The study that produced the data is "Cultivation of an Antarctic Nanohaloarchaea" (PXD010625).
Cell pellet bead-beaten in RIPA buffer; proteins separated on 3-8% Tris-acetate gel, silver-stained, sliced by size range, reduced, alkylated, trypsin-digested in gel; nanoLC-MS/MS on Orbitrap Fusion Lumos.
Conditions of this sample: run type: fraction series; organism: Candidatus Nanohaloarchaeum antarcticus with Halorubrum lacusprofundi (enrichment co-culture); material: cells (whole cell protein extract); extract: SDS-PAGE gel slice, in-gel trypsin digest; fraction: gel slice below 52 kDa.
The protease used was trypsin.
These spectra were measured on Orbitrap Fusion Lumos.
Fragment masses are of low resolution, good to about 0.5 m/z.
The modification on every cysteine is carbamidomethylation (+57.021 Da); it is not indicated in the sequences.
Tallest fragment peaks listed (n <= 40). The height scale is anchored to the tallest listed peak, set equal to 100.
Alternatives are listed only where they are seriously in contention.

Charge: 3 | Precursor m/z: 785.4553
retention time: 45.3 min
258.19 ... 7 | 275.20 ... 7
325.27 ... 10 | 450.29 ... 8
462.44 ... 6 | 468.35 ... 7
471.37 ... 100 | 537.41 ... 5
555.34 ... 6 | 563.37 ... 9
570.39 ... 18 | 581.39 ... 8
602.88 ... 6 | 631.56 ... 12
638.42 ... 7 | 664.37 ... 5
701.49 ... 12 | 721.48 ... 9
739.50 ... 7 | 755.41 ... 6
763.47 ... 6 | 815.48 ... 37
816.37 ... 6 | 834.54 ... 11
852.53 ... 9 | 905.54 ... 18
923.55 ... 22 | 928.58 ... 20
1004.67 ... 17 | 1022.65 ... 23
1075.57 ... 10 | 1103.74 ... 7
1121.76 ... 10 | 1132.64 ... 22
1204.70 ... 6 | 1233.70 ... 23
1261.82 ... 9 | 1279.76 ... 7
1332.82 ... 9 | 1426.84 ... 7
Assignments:
275.20: y(2) +QK
471.37: y(4) +PV
570.39: y(5) +V
701.49: y(6) +M
815.48: y(7) +N
928.58: y(8) +I
1075.57: y(9) +F
1132.64: y(10) +G
1233.70: y(11) +T
1332.82: y(12) +V
468.35: b(5)
581.39: b(6) +L
638.42: b(7) +G
739.50: b(8) +T
852.53: b(9) +L
923.55: b(10) +A
462.44: b(10)++
1022.65: b(11) +V
1121.76: b(12) +V
1279.76: b(14) +TG
1426.84: b(15) +F
258.19: y(2)-NH3
450.29: b(5)-H2O
563.37: b(6)-H2O
721.48: b(8)-H2O
834.54: b(9)-H2O
905.54: b(10)-H2O
1004.67: b(11)-H2O
1103.74: b(12)-H2O
1204.70: b(13)-H2O
602.88: b(13)-H2O++
1261.82: b(14)-H2O
631.56: b(14)-H2O++
816.37: y(7) M+1
Peptide matches: {"GPLTVLGTLAVVTGFINMVPVQK": "99%"}
PTMs: none | Elemental formula: C109H184N26O29S | Monoisotopic mass: 2353.3443 Da | Intensity explained: 93% | Precursor neutral mass: 2353.344 Da | Residues whose order the peaks leave open: G1-V5, P20-V21, Q22-K23